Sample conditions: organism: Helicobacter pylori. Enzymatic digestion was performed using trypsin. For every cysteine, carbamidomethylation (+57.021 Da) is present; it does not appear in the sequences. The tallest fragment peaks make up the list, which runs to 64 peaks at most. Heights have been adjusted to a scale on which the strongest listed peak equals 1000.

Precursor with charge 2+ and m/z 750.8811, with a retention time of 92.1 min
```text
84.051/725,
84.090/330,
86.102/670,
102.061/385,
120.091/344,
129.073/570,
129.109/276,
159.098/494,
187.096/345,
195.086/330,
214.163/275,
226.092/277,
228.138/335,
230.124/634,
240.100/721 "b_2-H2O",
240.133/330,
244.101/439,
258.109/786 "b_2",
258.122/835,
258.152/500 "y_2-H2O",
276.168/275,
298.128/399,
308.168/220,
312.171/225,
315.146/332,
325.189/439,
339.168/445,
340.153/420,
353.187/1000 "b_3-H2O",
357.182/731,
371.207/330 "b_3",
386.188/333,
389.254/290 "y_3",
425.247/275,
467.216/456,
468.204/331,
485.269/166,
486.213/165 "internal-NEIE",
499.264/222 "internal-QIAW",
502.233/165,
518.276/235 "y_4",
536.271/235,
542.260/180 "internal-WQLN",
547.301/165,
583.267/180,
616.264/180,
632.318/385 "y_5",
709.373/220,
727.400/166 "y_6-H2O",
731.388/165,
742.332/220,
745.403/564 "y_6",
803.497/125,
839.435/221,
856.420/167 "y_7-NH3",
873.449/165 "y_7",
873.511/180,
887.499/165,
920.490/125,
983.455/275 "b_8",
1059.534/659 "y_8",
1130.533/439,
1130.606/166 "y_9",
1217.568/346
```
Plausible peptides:
- EQIAWQLNEIEK (0.99)
Mods: none; Molecular formula: C67H105N17O22; Calculated mass: 1499.7620 Da; Stretches of unproven order: E1-Q2, I10-K12